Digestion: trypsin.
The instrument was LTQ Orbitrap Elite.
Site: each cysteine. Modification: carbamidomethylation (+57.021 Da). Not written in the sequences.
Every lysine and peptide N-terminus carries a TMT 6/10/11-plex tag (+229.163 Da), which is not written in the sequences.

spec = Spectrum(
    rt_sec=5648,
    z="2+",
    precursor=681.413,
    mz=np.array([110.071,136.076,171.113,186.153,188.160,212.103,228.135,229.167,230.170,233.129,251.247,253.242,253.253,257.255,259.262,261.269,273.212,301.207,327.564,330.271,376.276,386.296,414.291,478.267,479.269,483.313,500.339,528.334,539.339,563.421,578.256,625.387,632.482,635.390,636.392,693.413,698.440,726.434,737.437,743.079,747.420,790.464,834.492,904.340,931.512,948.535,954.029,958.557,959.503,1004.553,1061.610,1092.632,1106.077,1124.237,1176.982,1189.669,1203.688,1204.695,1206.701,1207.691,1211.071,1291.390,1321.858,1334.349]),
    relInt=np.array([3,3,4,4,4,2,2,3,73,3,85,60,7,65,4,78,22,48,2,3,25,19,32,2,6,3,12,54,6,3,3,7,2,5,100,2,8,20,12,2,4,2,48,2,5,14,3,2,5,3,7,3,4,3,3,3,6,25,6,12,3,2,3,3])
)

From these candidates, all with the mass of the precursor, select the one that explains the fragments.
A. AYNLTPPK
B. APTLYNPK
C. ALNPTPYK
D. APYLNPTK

Select C (ALNPTPYK).

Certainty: very high, 99%
Explained peaks: y1 +K 376.28; y2 +Y 539.34; y3 +P 636.39; y4 +T 737.44; y5 +P 834.49; y6 +N 948.54; y7 +L 1061.61; b1 +A 301.21; b2 +L 414.29; b3 +N 528.33; b4 +P 625.39; b5 +T 726.43; y6-17 931.51; a1 273.21; a2 386.30; a3 500.34; a5 698.44; int(NP) 212.10; int(LN) 228.14; imm. Y 136.08; intact tag 230.17